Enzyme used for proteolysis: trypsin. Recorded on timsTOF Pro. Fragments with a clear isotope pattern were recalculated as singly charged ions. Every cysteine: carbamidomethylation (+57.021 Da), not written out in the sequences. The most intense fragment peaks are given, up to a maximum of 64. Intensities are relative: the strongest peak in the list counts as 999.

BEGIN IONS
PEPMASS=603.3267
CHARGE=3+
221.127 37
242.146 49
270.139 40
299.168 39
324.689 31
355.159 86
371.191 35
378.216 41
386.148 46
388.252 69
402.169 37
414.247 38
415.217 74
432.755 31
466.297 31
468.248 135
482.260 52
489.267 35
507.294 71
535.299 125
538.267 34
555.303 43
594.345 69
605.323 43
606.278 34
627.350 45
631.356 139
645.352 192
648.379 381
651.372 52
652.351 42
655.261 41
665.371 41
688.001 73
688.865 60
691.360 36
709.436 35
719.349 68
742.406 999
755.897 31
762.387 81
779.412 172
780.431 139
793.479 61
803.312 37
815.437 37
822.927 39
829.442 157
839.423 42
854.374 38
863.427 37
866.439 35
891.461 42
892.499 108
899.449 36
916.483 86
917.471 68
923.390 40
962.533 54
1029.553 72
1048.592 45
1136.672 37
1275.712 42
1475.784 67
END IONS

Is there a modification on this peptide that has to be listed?
None to report.

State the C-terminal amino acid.
Residue: lysine (K).

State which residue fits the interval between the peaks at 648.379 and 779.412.
The two peaks differ by 131.033; this matches methionine (M), residue mass 131.040.

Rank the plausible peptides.
ANIVHLMLSSPEQIQK [confident]

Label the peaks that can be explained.
388.25 → y3+
645.35 → y5+
742.41 → y6+
829.44 → y7+
415.22 → y7++
916.48 → y8+
1029.55 → y9+
299.17 → b3+
535.30 → b5+
648.38 → b6+
324.69 → b6++
779.41 → b7+
892.50 → b8+
627.35 → y5-H2O+
899.45 → y8-NH3+
631.36 → b6-NH3+
762.39 → b7-NH3+
822.93 → b15-NH3++
242.15 → QI internal
355.16 → PEQ internal
371.19 → EQI internal

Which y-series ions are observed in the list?
y3, y5, y6, y7, y8 and y9.